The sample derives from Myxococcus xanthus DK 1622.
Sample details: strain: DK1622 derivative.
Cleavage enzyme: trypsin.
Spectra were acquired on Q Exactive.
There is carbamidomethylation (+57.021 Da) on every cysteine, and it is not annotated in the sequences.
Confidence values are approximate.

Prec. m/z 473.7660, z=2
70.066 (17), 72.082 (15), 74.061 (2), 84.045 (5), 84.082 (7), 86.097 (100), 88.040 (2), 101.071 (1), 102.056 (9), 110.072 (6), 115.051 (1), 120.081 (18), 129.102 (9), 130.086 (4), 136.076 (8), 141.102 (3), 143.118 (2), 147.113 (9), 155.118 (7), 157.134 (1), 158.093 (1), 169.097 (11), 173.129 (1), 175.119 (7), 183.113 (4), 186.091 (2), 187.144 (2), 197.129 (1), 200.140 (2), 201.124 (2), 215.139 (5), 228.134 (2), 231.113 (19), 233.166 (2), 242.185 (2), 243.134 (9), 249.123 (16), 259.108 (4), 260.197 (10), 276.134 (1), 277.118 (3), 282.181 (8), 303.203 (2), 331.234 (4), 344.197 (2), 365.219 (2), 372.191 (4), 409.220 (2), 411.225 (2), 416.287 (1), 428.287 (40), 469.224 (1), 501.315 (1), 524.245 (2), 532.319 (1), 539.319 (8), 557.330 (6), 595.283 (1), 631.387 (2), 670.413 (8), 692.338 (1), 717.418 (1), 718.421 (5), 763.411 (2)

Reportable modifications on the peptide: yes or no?
No, nothing to report.

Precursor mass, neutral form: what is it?
945.517 Da. Working: subtract the proton mass 1.00728 from the m/z, then multiply by 2.

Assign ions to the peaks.
147.113: y1+, 260.197: y2+, 331.234: y3+, 428.287: y4+, 557.330: y5+, 670.413: y6+, 277.118: b2+, 129.102: y1-H2O+, 130.086: y1-NH3+, 242.185: y2-H2O+, 539.319: y5-H2O+, 259.108: b2-H2O+, 372.191: b3-H2O+, 102.056: a1+, 249.123: a2+, 141.102: internal-PA-CO, 169.097: internal-PA, 215.139: internal-LE-CO, 243.134: internal-LE, 282.181: internal-PAL, 411.225: internal-LEPA, 70.066: Imm-P, 84.045: Imm-E-H2O, 84.082: Imm-K-NH3, 86.097: Imm-L/I, 120.081: Imm-F

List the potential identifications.
EFLEPALK, high
Likely interfering peptide: GGLSVDIGVK, charge 2, m/z 472.77; its peaks: 115.051: b2+, 228.134: b3+, 303.203: y3+, 416.287: y4+, 717.418: y7+